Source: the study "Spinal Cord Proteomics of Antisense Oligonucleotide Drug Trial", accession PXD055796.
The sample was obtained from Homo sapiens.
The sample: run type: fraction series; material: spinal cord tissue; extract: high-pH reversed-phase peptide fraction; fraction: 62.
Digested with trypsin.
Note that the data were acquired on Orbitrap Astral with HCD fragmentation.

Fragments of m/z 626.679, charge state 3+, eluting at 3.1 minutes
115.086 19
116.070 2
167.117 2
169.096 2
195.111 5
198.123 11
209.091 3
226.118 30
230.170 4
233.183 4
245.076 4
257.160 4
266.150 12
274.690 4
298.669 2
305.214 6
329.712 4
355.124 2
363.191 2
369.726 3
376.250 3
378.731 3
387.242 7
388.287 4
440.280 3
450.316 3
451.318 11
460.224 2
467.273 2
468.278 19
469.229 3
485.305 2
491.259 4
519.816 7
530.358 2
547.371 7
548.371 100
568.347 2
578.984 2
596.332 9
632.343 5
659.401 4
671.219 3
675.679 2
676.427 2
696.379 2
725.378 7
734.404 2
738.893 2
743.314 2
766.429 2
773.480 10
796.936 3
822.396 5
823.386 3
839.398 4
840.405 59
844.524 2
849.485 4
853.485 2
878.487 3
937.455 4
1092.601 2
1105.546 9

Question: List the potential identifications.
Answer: {"(+304.21)-YQEDPPAPQPK(+304.21)": "99%"}

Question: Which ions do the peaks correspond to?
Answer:
  167.12 internal-PP-CO
  169.10 internal-PA
  195.11 internal-PP
  198.12 internal-PQ-CO
  226.12 internal-PQ
  245.08 internal-ED
  266.15 internal-PPA
  274.69 y2(2+)
  305.21 cleaved tag
  378.73 y4-NH3(2+)
  387.24 y4(2+)
  440.28 a1
  451.32 y1
  468.28 b1
  491.26 internal-PPAPQ
  519.82 y7(2+)
  530.36 y2-H2O
  548.37 y2
  568.35 a2
  596.33 b2
  659.40 y3-NH3
  676.43 y3
  725.38 b3
  773.48 y4
  822.40 b4-H2O
  823.39 b4-NH3
  840.41 b4
  844.52 y5
  937.46 b5
  1105.55 b7

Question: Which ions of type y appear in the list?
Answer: y1, y2, y3, y4, y5 and y7.

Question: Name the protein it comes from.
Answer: Tight junction protein 2 (TJP2, Q9UDY2), residues 479 to 489.

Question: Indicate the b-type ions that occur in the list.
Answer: b1, b2, b3, b4, b5 and b7.

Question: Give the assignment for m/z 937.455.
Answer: The peak at m/z 937.455 is the ion b5, which here means the first 5 residues (YQEDP), charge 1+.